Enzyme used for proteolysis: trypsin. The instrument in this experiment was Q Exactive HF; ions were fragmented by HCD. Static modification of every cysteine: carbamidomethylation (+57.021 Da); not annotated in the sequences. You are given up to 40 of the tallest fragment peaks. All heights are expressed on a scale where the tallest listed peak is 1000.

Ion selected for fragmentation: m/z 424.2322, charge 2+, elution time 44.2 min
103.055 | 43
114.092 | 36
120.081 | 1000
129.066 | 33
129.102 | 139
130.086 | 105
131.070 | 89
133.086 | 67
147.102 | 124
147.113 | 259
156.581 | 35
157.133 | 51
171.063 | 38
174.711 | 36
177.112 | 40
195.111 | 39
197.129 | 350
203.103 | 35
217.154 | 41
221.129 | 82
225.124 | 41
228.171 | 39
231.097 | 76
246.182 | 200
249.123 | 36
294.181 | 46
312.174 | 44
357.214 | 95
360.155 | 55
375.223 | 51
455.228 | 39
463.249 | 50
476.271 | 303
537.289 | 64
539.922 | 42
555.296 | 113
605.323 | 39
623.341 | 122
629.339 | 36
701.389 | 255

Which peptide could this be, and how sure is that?
  (pyro)-QLFTEVK (0.99)

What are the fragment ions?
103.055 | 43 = ?
114.092 | 36 = ?
120.081 | 1000 = imm(F)
129.066 | 33 = ?
129.102 | 139 = y1-H2O
130.086 | 105 = y1-NH3
131.070 | 89 = ?
133.086 | 67 = ?
147.102 | 124 = ?
147.113 | 259 = y1
156.581 | 35 = ?
157.133 | 51 = ?
171.063 | 38 = ?
174.711 | 36 = ?
177.112 | 40 = ?
195.111 | 39 = ?
197.129 | 350 = a2
203.103 | 35 = int. TE-CO
217.154 | 41 = ?
221.129 | 82 = int. FT-CO
225.124 | 41 = b2
228.171 | 39 = y2-H2O
231.097 | 76 = int. TE
246.182 | 200 = y2
249.123 | 36 = int. FT
294.181 | 46 = ?
312.174 | 44 = y5++
357.214 | 95 = y3-H2O
360.155 | 55 = ?
375.223 | 51 = y3
455.228 | 39 = b4-H2O
463.249 | 50 = ?
476.271 | 303 = y4
537.289 | 64 = ?
539.922 | 42 = ?
555.296 | 113 = ?
605.323 | 39 = ?
623.341 | 122 = y5
629.339 | 36 = ?
701.389 | 255 = ?